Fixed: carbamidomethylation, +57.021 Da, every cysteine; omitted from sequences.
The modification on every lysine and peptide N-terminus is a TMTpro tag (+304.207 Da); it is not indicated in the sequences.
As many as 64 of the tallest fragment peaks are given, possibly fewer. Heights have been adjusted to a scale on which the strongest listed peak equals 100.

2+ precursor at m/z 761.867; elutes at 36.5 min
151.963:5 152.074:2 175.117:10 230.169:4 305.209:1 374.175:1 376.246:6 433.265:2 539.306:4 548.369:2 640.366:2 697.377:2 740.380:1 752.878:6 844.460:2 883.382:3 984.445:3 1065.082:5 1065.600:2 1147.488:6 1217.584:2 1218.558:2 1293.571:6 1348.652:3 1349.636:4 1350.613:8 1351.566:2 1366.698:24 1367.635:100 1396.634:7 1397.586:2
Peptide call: AYTGFSSNSER
Probability: 99%
Other possibilities: none close
Modified residues: only the fixed ones | Explained intensity: 21% | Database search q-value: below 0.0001 | Protein: Protein phosphatase 1G (PPM1G, O15355) | Location: 210-220 | Organism: Homo sapiens | Precursor neutral mass: 1521.719 Da | Residues whose order the peaks leave open: S6-E10
Ions assigned:
175.117 y_1
305.209 whole tag
376.246 b_1
539.306 b_2
640.366 b_3
697.377 b_4
752.878 p-H2O++
844.460 b_5
883.382 y_8
984.445 y_9
1147.488 y_10
1348.652 b_10

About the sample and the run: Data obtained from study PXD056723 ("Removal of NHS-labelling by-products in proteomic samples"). Organisms in this study: Homo sapiens and Bos taurus. The peptides come from proteins digested with trypsin. Fragmentation by HCD; spectra measured on Orbitrap Ascend.